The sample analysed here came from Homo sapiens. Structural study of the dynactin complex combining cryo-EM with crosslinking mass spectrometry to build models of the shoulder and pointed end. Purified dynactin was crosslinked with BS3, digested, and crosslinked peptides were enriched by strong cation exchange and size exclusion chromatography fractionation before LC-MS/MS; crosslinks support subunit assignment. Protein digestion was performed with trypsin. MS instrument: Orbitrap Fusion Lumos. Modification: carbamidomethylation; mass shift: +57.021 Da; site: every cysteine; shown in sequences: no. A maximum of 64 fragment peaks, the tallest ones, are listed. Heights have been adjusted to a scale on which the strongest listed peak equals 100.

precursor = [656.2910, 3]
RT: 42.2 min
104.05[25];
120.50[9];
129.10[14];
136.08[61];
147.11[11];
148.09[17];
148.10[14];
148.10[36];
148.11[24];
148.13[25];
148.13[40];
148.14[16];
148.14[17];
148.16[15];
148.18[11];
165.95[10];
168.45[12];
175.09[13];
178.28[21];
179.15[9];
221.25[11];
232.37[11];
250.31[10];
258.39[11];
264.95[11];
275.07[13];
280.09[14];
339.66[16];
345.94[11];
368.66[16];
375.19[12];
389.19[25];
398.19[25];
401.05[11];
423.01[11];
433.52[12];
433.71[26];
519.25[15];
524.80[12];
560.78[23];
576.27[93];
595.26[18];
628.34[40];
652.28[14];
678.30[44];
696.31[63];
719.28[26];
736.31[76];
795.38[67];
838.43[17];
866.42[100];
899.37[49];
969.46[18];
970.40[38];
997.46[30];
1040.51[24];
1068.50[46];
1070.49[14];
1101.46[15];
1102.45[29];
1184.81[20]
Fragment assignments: 147.11 = y1 +K | 375.19 = y3 +NN | 519.25 = y5 +SG | 576.27 = y6 +G | 736.31 = y7 +C | 368.66 = y7++ | 899.37 = y8 +Y | 970.40 = y9 +A | 595.26 = b5 | 696.31 = b6 +T | 795.38 = b7 +V | 398.19 = b7++ | 866.42 = b8 +A | 433.71 = b8++ | 997.46 = b9 +M | 1068.50 = b10 +A | 129.10 = y1-H2O | 719.28 = y7-NH3 | 678.30 = b6-H2O | 339.66 = b6-H2O++ | 389.19 = b7-H2O++ | 838.43 = a8 | 969.46 = a9 | 1040.51 = a10 | 104.05 = imm(M) | 136.08 = imm(Y)
Leading candidate: RSGMYTVAMAYCGSGNNK
Match probability: 99%
Next best: -
Monoisotopic mass: 1965.8495 Da; Matched intensity: 62%; Bond coverage: 11 of 17; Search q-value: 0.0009; Protein's organism: Homo sapiens; Observed mass: 1965.851 Da; Order not shown by the fragments: R1-Y5, S14-G15